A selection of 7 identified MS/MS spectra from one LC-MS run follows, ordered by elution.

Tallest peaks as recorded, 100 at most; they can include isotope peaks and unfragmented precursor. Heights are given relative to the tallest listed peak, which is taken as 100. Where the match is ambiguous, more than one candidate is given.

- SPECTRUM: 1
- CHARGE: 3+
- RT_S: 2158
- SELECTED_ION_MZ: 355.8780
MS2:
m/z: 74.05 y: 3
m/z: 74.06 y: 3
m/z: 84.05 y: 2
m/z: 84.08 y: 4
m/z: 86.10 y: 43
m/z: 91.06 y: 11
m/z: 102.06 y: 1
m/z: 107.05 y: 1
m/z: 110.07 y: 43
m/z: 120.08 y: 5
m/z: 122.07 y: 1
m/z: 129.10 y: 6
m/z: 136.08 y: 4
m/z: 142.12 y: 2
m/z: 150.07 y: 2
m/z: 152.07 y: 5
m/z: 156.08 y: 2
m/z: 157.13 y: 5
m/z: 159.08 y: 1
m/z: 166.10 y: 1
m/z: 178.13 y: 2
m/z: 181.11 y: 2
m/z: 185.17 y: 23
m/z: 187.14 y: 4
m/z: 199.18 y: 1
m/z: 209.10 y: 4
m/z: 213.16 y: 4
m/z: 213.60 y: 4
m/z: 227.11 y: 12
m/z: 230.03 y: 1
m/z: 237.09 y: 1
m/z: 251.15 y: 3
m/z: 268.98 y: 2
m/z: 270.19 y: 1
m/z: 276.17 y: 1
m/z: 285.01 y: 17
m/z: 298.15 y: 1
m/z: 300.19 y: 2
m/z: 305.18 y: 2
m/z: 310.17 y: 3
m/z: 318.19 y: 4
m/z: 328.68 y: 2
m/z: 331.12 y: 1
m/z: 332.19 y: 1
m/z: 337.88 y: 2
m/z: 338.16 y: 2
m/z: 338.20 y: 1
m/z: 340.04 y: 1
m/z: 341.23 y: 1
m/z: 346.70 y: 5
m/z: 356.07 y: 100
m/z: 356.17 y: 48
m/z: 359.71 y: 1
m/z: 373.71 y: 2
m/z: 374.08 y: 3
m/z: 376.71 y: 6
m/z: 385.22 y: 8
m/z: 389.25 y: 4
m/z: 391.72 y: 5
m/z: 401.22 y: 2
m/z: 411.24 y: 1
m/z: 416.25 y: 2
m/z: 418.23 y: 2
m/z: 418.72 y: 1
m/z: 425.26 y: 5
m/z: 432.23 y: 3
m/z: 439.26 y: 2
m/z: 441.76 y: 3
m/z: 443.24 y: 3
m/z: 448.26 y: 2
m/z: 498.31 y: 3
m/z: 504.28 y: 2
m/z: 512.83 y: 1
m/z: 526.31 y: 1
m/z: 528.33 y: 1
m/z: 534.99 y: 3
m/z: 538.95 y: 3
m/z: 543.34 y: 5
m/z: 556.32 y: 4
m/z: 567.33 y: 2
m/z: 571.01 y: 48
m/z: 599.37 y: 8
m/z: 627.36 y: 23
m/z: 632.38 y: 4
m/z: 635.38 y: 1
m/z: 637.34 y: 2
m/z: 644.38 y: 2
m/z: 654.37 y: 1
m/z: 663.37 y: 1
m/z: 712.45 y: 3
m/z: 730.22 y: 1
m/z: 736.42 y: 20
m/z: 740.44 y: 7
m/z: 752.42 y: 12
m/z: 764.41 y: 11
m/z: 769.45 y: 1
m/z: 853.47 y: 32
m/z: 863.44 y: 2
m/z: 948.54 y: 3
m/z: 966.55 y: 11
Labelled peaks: 227.11 = y2 | 298.15 = y3 | 411.24 = y4 | 567.33 = y5 | 752.42 = y7 | 376.71 = y7++ | 853.47 = y8 | 966.55 = y9 | 213.16 = b2 | 209.10 = y2-H2O | 418.23 = y8-H2O++ | 418.72 = y8-NH3++ | 948.54 = y9-H2O | 185.17 = a2 | 341.23 = int RLA | 443.24 = int TGQR | 74.06 = imm T | 84.05 = imm Q-NH3 | 86.10 = imm L/I | 110.07 = imm H
What it could be:
* VLTGQRLAHA 99%
Theoretical neutral mass: 1064.6091 Da
Error: +2.9 ppm
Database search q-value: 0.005
Source protein: Rab3 GTPase-activating protein non-catalytic subunit (RAB3GAP2, Q9H2M9)
Location: 1306-1315
Order not shown by the fragments: G4-Q5, H9-A10

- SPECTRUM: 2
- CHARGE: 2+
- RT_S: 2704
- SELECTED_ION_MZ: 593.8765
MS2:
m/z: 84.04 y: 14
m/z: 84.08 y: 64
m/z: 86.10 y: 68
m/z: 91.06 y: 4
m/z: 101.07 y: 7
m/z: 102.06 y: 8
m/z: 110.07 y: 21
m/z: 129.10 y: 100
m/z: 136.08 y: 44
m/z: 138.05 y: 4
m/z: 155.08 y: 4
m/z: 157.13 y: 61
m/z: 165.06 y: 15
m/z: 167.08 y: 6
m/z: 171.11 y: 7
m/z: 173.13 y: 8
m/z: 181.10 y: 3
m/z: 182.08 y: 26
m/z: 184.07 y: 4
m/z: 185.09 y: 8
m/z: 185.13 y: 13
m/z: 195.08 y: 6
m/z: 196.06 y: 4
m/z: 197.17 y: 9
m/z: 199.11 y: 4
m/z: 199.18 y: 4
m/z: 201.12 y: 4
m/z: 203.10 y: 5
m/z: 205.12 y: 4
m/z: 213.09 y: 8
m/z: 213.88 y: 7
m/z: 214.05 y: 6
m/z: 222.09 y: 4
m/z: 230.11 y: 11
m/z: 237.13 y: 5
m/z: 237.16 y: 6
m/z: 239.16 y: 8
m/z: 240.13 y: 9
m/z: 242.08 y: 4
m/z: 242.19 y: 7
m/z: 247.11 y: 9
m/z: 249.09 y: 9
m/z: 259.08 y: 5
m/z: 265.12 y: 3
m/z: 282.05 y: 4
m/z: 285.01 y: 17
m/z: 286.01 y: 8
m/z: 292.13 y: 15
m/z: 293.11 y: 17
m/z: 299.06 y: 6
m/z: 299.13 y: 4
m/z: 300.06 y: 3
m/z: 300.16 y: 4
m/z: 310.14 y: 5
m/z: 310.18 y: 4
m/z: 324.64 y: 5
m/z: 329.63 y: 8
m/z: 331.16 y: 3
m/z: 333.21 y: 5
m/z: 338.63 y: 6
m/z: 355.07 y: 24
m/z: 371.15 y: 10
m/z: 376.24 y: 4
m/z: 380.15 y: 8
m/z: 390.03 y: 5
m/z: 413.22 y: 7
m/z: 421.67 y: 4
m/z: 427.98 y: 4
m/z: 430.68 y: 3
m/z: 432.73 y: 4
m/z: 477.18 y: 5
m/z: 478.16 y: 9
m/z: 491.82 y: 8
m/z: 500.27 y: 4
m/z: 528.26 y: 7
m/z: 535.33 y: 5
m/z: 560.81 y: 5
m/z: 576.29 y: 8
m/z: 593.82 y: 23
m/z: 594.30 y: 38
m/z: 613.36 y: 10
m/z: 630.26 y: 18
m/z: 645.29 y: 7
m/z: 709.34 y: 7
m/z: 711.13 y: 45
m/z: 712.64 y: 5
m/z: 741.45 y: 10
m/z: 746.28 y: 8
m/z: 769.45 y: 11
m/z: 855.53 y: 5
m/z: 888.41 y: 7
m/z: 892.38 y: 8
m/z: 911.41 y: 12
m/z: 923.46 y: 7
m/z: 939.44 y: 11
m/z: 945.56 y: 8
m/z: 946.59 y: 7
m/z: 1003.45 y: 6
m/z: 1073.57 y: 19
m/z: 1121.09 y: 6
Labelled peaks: 205.12 = y2 | 333.21 = y3 | 945.56 = y8 | 242.19 = b2 | 613.36 = b5 | 741.45 = b6 | 491.82 = b8++ | 84.04 = imm E-H2O | 84.08 = imm K-NH3 | 86.10 = imm L/I | 102.06 = imm E
What it could be:
* KLLEEKLKSV 90%
Theoretical neutral mass: 1185.7333 Da
Error: +4.4 ppm
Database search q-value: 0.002
Source protein: SEC14 domain and spectrin repeat-containing protein 1 (SESTD1, Q86VW0)
Location: 418-427
Order not shown by the fragments: K1-L2, L3-E5, S9-V10

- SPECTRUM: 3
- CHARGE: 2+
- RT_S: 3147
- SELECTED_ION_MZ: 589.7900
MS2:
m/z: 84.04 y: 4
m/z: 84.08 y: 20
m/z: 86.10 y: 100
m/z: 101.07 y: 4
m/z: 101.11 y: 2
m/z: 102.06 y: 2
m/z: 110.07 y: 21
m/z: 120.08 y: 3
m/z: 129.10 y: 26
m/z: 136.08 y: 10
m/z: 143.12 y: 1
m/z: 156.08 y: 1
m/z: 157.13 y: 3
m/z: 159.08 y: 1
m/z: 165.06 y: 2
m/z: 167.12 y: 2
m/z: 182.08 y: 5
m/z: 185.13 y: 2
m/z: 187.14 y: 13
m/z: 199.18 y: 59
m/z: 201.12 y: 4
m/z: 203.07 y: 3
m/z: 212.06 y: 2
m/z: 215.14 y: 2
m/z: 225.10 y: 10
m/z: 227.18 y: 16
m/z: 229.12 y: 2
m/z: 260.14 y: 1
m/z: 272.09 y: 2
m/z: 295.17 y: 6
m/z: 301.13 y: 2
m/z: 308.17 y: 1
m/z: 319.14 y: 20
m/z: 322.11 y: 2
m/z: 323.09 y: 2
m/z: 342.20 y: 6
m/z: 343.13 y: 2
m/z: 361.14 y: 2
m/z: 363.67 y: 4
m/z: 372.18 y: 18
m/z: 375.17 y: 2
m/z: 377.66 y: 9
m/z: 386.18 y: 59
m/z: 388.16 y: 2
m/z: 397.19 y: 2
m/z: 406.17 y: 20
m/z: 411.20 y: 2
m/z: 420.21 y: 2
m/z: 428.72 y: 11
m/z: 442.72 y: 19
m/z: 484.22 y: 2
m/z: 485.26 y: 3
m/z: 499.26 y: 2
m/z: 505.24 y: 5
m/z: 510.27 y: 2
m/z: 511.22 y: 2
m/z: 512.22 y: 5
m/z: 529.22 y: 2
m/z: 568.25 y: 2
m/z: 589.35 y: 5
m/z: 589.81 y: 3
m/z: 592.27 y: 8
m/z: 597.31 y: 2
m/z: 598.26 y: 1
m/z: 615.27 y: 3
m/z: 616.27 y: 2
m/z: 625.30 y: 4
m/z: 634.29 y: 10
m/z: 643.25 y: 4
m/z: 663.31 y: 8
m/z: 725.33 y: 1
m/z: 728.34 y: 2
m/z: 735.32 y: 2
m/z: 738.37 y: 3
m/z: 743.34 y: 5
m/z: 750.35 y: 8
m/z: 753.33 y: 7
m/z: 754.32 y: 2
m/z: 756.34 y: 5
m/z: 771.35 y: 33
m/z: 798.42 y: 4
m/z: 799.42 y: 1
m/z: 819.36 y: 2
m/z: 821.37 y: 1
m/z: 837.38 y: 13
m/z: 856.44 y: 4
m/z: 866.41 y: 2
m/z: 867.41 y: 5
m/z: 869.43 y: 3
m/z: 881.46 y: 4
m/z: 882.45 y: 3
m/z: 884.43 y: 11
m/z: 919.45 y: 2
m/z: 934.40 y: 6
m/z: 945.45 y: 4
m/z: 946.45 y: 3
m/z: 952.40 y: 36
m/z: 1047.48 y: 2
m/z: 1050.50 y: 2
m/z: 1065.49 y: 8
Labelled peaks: 182.08 = y1 | 319.14 = y2 | 406.17 = y3 | 505.24 = y4 | 592.27 = y5 | 663.31 = y6 | 750.35 = y7 | 837.38 = y8 | 952.40 = y9 | 1065.49 = y10 | 227.18 = b2 | 342.20 = b3 | 301.13 = y2-H2O | 388.16 = y3-H2O | 819.36 = y8-H2O | 934.40 = y9-H2O | 1047.48 = y10-H2O | 199.18 = a2 | 159.08 = int SA | 201.12 = int LD-CO | 203.07 = int DS | 225.10 = int SH | 229.12 = int LD | 361.14 = int DSSA | 411.20 = int SVSH | 86.10 = imm L/I | 110.07 = imm H | 136.08 = imm Y
What it could be:
* LLDSSASVSHY 99%
Theoretical neutral mass: 1177.5615 Da
Error: +3.3 ppm
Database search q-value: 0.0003
Source protein: von Willebrand factor A domain-containing protein 1 (VWA1, Q6PCB0)
Location: 38-48
Order not shown by the fragments: none

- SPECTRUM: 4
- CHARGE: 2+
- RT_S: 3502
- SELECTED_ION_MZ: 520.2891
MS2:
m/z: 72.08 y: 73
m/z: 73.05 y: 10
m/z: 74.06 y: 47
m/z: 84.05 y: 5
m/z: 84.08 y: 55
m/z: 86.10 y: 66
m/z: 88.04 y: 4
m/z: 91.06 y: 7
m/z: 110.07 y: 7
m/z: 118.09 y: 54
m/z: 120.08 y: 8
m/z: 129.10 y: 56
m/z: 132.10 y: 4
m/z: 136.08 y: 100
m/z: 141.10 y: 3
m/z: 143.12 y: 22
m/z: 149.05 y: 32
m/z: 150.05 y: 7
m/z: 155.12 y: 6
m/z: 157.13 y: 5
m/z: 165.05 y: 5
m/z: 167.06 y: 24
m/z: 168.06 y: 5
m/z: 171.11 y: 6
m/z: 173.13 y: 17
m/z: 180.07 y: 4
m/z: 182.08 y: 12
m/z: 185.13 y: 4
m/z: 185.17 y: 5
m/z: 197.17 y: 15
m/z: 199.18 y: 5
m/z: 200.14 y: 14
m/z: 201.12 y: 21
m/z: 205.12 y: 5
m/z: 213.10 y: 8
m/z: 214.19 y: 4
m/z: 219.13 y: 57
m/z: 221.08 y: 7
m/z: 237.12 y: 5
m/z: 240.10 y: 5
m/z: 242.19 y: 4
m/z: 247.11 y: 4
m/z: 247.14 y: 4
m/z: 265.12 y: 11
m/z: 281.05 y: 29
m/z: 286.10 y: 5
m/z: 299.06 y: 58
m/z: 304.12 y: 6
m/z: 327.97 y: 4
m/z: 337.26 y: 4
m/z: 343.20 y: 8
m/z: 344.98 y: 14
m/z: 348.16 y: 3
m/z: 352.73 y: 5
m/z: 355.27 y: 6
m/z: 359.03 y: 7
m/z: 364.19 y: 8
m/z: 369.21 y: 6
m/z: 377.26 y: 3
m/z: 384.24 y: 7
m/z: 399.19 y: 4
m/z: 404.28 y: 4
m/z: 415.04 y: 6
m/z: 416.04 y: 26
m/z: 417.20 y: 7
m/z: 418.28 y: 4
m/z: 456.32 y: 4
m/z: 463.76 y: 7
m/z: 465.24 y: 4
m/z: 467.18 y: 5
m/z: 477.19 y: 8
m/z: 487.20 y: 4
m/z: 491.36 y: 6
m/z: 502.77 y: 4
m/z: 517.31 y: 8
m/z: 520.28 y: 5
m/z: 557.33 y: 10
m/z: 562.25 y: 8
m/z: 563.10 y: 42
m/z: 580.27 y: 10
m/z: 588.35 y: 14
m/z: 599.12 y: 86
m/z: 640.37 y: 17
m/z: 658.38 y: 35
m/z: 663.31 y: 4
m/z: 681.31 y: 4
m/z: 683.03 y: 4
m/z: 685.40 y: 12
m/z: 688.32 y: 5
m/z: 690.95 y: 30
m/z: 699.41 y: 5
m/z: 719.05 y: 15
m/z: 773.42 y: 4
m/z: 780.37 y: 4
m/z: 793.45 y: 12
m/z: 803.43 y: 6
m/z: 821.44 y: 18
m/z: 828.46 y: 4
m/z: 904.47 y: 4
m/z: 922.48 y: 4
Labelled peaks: 118.09 = y1 | 219.13 = y2 | 242.19 = b2 | 355.27 = b3 | 557.33 = b5 | 658.38 = b6 | 821.44 = b7 | 922.48 = b8 | 201.12 = y2-H2O | 364.19 = y3-H2O | 465.24 = y4-H2O | 580.27 = y5-H2O | 780.37 = y7-H2O | 337.26 = b3-H2O | 640.37 = b6-H2O | 803.43 = b7-H2O | 904.47 = b8-H2O | 214.19 = a2 | 793.45 = a7 | 286.10 = int SDT-H2O | 304.12 = int SDT | 417.20 = int LSDT | 467.18 = int SDTY | 72.08 = imm V | 74.06 = imm T | 84.08 = imm K-NH3 | 86.10 = imm L/I | 88.04 = imm D | 136.08 = imm Y
What it could be:
* KILSDTYTV 99%
Theoretical neutral mass: 1038.5597 Da
Error: +3.8 ppm
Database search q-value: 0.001
Source protein: HAUS augmin-like complex subunit 4 (HAUS4, Q9H6D7)
Location: 285-293
Order not shown by the fragments: K1-I2, S4-D5

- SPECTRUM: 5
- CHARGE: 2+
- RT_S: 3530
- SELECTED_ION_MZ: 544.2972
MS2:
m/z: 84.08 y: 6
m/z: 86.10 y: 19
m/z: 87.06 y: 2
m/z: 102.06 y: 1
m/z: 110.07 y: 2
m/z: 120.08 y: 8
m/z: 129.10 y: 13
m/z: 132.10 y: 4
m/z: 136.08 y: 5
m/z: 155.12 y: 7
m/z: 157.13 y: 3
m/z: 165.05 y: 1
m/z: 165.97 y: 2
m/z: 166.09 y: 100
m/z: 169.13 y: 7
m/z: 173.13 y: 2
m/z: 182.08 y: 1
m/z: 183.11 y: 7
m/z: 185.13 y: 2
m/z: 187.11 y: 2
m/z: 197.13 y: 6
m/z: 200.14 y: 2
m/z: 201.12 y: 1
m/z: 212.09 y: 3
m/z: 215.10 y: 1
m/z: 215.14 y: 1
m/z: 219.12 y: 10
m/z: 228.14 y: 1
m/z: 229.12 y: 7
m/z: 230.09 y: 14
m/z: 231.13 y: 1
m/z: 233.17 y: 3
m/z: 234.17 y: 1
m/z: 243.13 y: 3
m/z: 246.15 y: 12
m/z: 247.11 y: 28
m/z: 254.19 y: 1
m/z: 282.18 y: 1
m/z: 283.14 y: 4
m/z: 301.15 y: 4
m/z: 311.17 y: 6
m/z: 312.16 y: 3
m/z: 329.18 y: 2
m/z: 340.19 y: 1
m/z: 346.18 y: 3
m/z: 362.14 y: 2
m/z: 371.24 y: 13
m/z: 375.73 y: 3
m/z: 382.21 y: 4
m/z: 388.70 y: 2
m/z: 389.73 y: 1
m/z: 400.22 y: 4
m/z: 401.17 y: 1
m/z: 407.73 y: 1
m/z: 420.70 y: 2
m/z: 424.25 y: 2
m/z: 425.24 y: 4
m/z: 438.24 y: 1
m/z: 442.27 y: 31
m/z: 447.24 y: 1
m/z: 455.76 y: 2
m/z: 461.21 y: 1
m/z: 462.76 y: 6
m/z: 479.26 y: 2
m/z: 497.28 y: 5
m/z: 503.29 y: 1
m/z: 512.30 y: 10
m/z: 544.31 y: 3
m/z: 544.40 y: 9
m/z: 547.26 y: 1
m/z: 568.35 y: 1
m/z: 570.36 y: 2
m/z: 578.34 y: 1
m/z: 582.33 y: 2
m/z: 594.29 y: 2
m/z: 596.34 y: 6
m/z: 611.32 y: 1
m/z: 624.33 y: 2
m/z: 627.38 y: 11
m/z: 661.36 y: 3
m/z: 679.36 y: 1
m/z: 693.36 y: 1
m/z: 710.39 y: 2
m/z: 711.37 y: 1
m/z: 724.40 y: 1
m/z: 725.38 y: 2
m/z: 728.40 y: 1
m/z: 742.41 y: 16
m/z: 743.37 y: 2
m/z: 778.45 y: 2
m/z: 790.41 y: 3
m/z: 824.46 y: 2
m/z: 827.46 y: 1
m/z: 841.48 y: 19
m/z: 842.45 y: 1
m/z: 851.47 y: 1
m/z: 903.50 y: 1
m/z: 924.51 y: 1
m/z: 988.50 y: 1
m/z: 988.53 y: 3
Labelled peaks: 132.10 = y1 | 246.15 = y2 | 442.27 = y4 | 570.36 = y5 | 627.38 = y6 | 742.41 = y7 | 841.48 = y8 | 247.11 = b2 | 346.18 = b3 | 461.21 = b4 | 743.37 = b7 | 842.45 = b8 | 228.14 = y2-H2O | 229.12 = y2-NH3 | 425.24 = y4-NH3 | 724.40 = y7-H2O | 725.38 = y7-NH3 | 824.46 = y8-NH3 | 924.51 = y9-CH4SO | 183.11 = b2-CH4SO | 282.18 = b3-CH4SO | 778.45 = b8-CH4SO | 219.12 = a2 | 512.30 = prec-CH4SO++ | 301.15 = int DGK | 311.17 = int PVN | 362.14 = int M(+15.99)VD | 400.22 = int VDGK | 84.08 = imm K-NH3 | 86.10 = imm L/I | 87.06 = imm N
What it could be:
* VM(+15.99)VDGKPVNL 99%
Theoretical neutral mass: 1086.5743 Da
Error: +5.1 ppm
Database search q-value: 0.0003
Order not shown by the fragments: V1-M2

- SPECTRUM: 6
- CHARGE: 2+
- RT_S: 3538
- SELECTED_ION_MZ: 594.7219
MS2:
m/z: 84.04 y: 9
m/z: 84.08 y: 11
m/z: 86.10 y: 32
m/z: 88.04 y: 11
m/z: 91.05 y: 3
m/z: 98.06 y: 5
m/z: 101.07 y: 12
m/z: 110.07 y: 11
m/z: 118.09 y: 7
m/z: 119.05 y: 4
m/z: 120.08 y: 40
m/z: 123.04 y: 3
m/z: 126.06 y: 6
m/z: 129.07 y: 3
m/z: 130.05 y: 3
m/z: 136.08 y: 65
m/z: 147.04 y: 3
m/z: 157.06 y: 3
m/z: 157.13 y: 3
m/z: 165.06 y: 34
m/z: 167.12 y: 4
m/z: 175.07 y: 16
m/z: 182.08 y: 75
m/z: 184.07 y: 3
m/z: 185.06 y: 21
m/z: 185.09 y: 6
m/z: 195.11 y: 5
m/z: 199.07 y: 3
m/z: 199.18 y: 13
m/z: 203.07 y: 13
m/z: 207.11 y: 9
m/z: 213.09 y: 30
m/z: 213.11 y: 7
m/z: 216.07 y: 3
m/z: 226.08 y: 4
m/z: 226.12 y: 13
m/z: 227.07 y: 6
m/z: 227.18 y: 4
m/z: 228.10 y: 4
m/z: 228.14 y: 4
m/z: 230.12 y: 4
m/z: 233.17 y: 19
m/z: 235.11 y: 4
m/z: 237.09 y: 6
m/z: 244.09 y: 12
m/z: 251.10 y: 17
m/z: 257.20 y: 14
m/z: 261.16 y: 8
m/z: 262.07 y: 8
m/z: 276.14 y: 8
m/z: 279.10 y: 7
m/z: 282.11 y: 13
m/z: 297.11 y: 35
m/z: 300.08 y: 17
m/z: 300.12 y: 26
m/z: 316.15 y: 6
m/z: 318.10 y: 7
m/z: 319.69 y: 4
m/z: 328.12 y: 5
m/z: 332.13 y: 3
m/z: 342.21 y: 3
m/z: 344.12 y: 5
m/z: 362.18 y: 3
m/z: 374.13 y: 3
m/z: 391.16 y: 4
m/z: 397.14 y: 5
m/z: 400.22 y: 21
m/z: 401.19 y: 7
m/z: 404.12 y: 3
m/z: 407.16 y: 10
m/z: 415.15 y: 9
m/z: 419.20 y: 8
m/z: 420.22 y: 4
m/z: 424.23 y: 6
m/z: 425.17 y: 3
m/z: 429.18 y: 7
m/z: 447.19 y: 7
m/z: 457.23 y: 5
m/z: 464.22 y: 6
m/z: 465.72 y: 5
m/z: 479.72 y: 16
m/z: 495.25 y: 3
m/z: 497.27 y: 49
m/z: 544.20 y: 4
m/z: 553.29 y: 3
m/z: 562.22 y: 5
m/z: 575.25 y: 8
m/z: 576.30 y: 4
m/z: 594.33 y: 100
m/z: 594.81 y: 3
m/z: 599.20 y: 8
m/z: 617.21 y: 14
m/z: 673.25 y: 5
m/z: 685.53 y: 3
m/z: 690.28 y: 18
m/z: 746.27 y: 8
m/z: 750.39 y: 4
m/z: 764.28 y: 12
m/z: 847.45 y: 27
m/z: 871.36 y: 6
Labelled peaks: 182.08 = y1 | 297.11 = y2 | 425.17 = y3 | 203.07 = b2 | 318.10 = b3 | 415.15 = b4 | 617.21 = b6 | 764.28 = b7 | 279.10 = y2-H2O | 407.16 = y3-H2O | 185.06 = b2-H2O | 300.08 = b3-H2O | 397.14 = b4-H2O | 599.20 = b6-H2O | 746.27 = b7-H2O | 88.04 = a1 | 175.07 = a2 | 282.11 = int SDP-H2O | 300.12 = int SDP | 328.12 = int DPD | 391.16 = int FQD | 447.19 = int PDSF | 575.25 = int PDSFQ | 690.28 = int PDSFQD | 84.04 = imm Q-NH3 | 101.07 = imm Q | 120.08 = imm F | 136.08 = imm Y
What it could be:
* DSDPDSFQDY 99%
Theoretical neutral mass: 1187.4255 Da
Error: +3.2 ppm
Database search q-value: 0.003
Source protein: Tyrosinase (TYR, P14679)
Location: 454-463
Order not shown by the fragments: D1-S2, D5-S6

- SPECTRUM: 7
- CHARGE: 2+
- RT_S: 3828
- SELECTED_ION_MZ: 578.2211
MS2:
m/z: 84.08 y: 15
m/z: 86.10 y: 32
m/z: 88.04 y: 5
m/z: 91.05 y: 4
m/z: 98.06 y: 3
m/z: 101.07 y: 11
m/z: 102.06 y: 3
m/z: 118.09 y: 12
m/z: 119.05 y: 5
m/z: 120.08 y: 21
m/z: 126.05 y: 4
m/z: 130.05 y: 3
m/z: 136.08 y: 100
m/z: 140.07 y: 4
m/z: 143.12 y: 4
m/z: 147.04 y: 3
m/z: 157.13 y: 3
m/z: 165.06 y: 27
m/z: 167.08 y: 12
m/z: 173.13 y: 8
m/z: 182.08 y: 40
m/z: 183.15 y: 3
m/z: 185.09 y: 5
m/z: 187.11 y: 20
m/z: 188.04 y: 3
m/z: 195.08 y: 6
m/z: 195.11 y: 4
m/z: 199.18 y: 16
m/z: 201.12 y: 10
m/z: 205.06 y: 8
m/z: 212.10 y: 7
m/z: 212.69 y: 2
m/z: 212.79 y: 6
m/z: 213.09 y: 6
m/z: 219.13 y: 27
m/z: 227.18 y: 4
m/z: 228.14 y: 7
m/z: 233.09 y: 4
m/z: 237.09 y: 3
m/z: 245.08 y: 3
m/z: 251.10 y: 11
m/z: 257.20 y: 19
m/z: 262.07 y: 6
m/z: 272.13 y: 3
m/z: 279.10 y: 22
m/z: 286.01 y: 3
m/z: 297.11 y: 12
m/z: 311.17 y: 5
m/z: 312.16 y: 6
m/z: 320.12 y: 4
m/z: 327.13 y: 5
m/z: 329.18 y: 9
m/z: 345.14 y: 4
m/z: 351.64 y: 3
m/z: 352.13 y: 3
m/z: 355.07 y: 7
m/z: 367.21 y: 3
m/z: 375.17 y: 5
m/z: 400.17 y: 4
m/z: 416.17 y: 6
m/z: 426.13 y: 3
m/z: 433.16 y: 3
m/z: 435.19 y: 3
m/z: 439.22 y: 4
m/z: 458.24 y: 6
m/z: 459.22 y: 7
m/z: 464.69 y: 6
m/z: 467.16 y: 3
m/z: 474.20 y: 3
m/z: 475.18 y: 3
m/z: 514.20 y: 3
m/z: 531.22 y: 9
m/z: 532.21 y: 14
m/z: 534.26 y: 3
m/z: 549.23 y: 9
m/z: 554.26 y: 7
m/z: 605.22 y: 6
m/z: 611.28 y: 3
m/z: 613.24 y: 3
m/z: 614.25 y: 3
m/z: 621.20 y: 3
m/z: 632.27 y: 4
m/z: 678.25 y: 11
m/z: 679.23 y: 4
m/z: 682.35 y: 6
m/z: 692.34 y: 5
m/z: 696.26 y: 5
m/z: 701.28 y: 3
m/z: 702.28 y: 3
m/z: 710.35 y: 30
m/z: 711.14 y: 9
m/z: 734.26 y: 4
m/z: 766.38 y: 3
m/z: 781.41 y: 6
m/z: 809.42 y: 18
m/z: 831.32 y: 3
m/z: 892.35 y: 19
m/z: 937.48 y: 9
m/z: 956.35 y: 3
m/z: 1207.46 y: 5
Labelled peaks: 182.08 = y1 | 297.11 = y2 | 345.14 = b3 | 549.23 = b5 | 696.26 = b6 | 279.10 = y2-H2O | 212.10 = b2-H2O | 213.09 = b2-NH3 | 327.13 = b3-H2O | 474.20 = b4-H2O | 475.18 = b4-NH3 | 531.22 = b5-H2O | 532.21 = b5-NH3 | 632.27 = b6-CH4SO | 678.25 = b6-H2O | 679.23 = b6-NH3 | 956.35 = b8-H2O | 101.07 = a1 | 320.12 = int DFG | 352.13 = int FGM(+15.99) | 426.13 = int M(+15.99)YD | 467.16 = int DFGM(+15.99) | 88.04 = imm D | 120.08 = imm F | 136.08 = imm Y
What it could be:
* QTDFGM(+15.99)YDY 99%
Theoretical neutral mass: 1154.4226 Da
Error: +4.3 ppm
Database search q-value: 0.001
Order not shown by the fragments: Q1-D3, F4-G5

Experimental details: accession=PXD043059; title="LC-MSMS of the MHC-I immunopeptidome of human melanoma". The specimen is from Homo sapiens. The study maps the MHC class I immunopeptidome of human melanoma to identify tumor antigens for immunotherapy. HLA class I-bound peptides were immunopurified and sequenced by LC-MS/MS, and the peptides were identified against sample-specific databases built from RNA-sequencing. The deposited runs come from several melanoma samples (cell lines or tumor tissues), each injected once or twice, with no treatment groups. The sample: extract: MHC class I immunoprecipitated peptides. A protease was not used on the sample before the peptides were measured. Data acquired on orbitrap.